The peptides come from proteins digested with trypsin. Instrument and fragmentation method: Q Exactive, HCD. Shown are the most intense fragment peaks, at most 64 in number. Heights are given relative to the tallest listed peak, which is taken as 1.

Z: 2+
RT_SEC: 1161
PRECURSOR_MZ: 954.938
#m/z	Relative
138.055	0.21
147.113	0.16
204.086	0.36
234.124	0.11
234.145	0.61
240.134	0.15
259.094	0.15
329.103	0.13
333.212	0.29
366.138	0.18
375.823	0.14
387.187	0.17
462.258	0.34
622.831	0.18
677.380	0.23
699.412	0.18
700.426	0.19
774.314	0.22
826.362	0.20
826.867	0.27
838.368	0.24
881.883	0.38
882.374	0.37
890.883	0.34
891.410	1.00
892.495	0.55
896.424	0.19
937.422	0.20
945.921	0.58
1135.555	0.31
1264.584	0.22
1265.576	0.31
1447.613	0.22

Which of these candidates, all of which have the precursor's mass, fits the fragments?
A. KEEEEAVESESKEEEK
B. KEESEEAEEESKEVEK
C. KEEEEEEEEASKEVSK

C fits best. Matches among the b and y ions: 6 for A, 5 for B and 14 for C.

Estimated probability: 99%
Peak annotations:
* 147.113 = y1
* 234.145 = y2
* 240.134 = b2-18
* 259.094 = int(EE)
* 333.212 = y3
* 387.187 = b3
* 462.258 = y4
* 677.380 = y6
* 774.314 = b6
* 826.362 = y14^2
* 826.867 = y14^2 13C
* 838.368 = b14^2
* 881.883 = b15^2
* 882.374 = y15-17^2
* 890.883 = y15^2
* 945.921 = p-18^2
* 1135.555 = y10
* 1264.584 = y11
* 1447.613 = b12